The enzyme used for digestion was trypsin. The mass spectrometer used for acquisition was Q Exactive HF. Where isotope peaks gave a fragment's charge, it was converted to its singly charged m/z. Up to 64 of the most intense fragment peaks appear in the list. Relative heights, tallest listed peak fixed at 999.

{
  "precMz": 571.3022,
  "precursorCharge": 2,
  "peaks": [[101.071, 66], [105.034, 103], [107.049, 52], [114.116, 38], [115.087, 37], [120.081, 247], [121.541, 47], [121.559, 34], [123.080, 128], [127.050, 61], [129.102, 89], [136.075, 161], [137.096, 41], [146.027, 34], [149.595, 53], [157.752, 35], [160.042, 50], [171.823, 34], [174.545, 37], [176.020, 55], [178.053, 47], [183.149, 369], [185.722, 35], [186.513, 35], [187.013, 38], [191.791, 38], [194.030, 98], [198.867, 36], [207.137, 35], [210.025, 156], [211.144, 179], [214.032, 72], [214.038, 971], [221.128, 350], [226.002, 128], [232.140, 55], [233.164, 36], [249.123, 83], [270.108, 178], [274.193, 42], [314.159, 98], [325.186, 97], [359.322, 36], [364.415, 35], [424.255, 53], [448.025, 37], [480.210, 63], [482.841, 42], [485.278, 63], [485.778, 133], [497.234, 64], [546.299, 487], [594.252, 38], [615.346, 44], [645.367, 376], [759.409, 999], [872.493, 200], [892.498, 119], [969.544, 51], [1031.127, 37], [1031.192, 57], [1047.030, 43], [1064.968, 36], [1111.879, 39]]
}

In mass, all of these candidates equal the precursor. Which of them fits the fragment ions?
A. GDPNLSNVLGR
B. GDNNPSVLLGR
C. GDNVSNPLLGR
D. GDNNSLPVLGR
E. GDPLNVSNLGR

Chosen: E (GDPLNVSNLGR).

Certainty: confident
Fragment matches: 232.14 is y2, 546.30 is y5, 645.37 is y6, 759.41 is y7, 872.49 is y8, 969.54 is y9, 485.28 is y9^2+, 270.11 is b3, 497.23 is b5, 480.21 is b5-17, 325.19 is int PLN, 424.26 is int PLNV